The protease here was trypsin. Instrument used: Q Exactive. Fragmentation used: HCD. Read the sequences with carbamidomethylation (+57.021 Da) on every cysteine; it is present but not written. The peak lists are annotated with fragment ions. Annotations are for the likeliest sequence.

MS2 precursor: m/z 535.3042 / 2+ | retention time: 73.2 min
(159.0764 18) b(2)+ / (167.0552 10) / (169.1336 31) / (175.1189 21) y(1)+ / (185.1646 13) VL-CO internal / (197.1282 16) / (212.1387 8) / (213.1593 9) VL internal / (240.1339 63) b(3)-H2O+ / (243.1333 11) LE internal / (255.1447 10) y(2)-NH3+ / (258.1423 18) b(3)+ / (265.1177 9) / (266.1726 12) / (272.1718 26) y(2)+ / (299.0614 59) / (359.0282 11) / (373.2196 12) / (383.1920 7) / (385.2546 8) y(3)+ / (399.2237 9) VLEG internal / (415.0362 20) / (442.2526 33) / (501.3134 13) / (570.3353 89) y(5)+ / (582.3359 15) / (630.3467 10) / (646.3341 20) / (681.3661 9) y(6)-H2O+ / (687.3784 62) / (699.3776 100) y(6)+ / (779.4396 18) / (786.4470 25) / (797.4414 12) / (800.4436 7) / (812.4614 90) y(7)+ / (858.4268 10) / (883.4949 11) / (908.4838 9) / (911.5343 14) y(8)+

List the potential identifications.
GTVLEGQIPR
ID confidence: 0.99
Lower-ranked matches: none

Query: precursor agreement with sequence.
The mass error is +1.0 ppm, as the calculated m/z is 535.3037.

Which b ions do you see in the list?
b2 and b3.

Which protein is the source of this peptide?
D-3-phosphoglycerate dehydrogenase (serA, O67741), residues 435 to 444.